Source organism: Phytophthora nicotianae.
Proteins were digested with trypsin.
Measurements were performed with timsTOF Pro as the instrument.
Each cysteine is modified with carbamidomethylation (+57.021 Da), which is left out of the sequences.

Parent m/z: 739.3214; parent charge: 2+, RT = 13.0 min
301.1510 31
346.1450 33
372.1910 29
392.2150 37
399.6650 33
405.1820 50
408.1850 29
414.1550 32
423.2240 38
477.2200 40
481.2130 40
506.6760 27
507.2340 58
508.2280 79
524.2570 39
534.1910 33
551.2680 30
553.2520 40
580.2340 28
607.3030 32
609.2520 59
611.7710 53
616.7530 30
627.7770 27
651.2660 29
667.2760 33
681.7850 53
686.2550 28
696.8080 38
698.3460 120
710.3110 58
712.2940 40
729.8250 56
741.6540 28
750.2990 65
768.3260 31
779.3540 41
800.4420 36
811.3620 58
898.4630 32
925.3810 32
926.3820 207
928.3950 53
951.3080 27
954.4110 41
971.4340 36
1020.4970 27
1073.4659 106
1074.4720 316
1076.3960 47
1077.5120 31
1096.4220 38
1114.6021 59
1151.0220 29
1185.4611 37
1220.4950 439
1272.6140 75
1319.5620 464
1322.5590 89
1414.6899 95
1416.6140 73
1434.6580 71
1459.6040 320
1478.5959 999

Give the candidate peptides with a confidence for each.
{"SAVM[Oxidation]FDTTTNSCK": "99%"}

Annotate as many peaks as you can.
* 1319.5620 = y11
* 1220.4950 = y10
* 926.3820 = y8
* 1073.4659 = y9
* 811.3620 = y7
* 710.3110 = y6
* 405.1820 = b4
* 667.2760 = b6
* 768.3260 = b7

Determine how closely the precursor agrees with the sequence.
The theoretical m/z is 739.3185, which gives an error of +3.9 ppm.

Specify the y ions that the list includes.
y6, y7, y8, y9, y10 and y11.

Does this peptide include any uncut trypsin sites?
No missed sites.